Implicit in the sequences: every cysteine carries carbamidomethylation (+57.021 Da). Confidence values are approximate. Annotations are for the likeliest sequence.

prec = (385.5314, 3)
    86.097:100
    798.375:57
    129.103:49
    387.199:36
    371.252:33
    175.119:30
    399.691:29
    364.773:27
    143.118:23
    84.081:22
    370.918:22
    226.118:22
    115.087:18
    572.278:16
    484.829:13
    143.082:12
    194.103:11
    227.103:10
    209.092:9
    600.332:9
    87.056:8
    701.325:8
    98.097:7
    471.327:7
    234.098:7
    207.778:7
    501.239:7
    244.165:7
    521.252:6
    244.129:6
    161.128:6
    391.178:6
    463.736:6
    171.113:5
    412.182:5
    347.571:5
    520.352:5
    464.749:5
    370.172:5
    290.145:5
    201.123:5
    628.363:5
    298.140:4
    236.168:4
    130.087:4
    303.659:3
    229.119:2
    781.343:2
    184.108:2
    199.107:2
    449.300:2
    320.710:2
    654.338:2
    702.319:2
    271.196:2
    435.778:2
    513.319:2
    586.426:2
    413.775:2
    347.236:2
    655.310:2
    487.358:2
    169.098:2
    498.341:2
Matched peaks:
175.12  y1 +R
290.15  y2 +D
387.20  y3 +P
194.10  y3++
501.24  y4 +N
572.28  y5 +A
701.33  y6 +E
798.38  y7 +P
399.69  y7++
463.74  y8++ +K
521.25  y9++ +D
229.12  b2 +ID
654.34  b6
370.17  y3-NH3
781.34  y7-NH3
391.18  y7-NH3++
201.12  a2
199.11  int PE-CO
209.09  int PE-H2O
227.10  int PE
244.13  int DK
298.14  int PEA
412.18  int PEAN
84.08  immonium K-NH3
86.10  immonium L/I
87.06  immonium N
Top hit: IDKPEANPDR, probability 99%
Formula: C48H79N15O18; Explained intensity: 55%; Neutral mass: 1153.572 Da; Stretches of unproven order: none

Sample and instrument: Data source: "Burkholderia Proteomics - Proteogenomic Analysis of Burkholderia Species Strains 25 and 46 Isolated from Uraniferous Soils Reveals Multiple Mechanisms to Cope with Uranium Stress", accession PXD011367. The sample material stems from Burkholderia sp. H5.7(2011). Sample conditions: strain: SRS-46; genome: SAMN08567954; material: cells; treatment: uranyl nitrate; dose: 1000 µM uranium; time: 1 day; medium: 4 M medium with 0.04% yeast extract. Proteolysis: trypsin. Acquisition instrument: Q Exactive.